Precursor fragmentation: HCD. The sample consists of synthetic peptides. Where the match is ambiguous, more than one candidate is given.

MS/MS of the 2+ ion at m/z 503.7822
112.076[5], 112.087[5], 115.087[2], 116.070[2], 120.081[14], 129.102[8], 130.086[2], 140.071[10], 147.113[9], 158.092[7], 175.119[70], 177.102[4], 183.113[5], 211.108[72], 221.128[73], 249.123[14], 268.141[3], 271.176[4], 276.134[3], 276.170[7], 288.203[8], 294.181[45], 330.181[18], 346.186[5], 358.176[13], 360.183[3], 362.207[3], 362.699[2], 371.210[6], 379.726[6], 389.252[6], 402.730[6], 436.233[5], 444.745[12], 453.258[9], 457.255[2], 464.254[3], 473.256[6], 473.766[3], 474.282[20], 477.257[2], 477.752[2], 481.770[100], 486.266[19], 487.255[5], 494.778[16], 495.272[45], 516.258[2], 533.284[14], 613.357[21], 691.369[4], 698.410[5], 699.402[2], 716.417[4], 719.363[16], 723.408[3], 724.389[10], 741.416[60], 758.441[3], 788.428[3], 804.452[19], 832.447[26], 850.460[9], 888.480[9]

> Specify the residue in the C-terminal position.
R, arginine.

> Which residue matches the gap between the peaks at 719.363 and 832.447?
Difference 113.084, in line with leucine or isoleucine (L/I) (residue mass 113.084).

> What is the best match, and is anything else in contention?
TFQRWIR
Match confidence: near certain
Other possibilities: n/a

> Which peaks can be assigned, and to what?
| m/z | ion |
|---|---|
| 221.128 | a(2) |
| 175.119 | y(1) |
| 741.416 | y(5)-NH3 |
| 495.272 | parent-NH3²⁺ |
| 832.447 | b(6) |
| 613.357 | y(4)-NH3 |
| 474.282 | y(3) |
| 804.452 | a(6) |
| 719.363 | b(5) |
| 494.778 | parent-H2O²⁺ |
| 120.081 | imm. F |
| 249.123 | b(2) |
| 533.284 | b(4) |
| 444.745 | y(6)-NH3²⁺ |
| 453.258 | y(6)²⁺ |
| 888.480 | y(6)-NH3 |
| 288.203 | y(2) |
| 158.092 | y(1)-NH3 |
| 379.726 | y(5)²⁺ |
| 371.210 | y(5)-NH3²⁺ |
| 112.087 | imm. R-NH3 |
| 271.176 | y(2)-NH3 |
| 691.369 | a(5) |
| 360.183 | b(5)²⁺ |
| 758.441 | y(5) |
| 276.134 | int. FQ |
| 457.255 | y(3)-NH3 |
| 516.258 | b(4)-NH3 |

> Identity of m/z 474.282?
The peak at m/z 474.282 is y(3): the last 3 residues (WIR), charge 1+.

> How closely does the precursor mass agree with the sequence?
The m/z calculates to 503.7827, so the error is -1.0 ppm.

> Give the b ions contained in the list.
b2, b4, b5 and b6.

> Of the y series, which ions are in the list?
y1, y2, y3, y5 and y6.